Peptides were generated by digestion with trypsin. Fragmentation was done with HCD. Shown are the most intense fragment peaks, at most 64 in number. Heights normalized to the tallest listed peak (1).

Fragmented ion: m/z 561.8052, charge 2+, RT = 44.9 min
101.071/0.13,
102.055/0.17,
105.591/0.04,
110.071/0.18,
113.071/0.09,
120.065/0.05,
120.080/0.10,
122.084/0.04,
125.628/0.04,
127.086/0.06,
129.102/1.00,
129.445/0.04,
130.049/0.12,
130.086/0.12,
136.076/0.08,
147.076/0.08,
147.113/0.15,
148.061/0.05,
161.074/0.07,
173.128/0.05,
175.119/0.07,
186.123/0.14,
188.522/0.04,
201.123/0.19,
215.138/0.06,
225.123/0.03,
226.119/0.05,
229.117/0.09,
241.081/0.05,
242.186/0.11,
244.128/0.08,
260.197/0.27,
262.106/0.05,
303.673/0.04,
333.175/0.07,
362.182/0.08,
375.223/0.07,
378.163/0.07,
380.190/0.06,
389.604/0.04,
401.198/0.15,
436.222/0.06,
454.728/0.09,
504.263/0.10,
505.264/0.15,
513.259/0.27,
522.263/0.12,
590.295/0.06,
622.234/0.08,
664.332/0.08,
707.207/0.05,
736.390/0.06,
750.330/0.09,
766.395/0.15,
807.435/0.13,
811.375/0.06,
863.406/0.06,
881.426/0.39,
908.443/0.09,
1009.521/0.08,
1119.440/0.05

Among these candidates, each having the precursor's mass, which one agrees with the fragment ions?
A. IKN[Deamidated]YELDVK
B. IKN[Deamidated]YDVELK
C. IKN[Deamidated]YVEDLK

C, sequence IKN[Deamidated]YVEDLK. b and y ions matched: 6 for A, 8 for B and 10 for C.

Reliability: almost certain
Fragment assignments:
129.10: y1-H2O
881.43: y7
260.20: y2
102.06: E immonium
147.11: y1
505.26: y8++
766.40: y6
130.09: y1-NH3
242.19: b2
504.26: y4
1009.52: y8
136.08: Y immonium
375.22: y3
378.16: internal N[Deamidated]YV
863.41: b7